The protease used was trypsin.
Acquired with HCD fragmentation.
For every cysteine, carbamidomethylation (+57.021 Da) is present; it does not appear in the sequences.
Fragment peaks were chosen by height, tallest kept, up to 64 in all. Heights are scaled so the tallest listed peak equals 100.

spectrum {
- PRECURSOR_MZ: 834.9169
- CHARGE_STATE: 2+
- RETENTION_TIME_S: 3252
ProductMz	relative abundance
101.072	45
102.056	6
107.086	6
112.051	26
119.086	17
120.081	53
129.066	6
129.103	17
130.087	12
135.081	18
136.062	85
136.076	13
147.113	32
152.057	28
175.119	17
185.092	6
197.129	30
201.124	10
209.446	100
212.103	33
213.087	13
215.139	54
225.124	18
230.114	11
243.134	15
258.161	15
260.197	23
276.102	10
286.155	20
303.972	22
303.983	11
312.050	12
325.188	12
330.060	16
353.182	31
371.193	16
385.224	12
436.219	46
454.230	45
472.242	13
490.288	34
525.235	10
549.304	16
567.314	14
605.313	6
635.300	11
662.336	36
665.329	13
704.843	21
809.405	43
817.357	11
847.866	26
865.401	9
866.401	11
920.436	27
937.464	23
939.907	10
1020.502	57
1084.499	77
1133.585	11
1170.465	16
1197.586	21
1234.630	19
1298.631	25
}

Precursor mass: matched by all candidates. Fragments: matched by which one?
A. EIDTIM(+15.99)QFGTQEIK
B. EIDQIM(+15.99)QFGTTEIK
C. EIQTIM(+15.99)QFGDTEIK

C.

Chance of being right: 99%
Fragment matches: 101.07 = immonium Q, 102.06 = a1, 120.08 = immonium F, 129.10 = y1-H2O, 130.09 = y1-NH3, 147.11 = y1, 212.10 = QT-H2O internal, 215.14 = a2, 225.12 = b2-H2O, 230.11 = QT internal, 243.13 = b2, 260.20 = y2, 276.10 = M(+15.99)Q internal, 353.18 = b3-H2O, 371.19 = b3, 454.23 = b4-H2O, 472.24 = b4, 490.29 = y4, 567.31 = b5-H2O, 605.31 = y5, 662.34 = y6, 704.84 = y12-H2O++, 809.41 = y7, 920.44 = y8-NH3, 937.46 = y8, 1020.50 = y9-CH4SO, 1084.50 = y9, 1133.59 = y10-CH4SO, 1197.59 = y10, 1234.63 = y11-CH4SO, 1298.63 = y11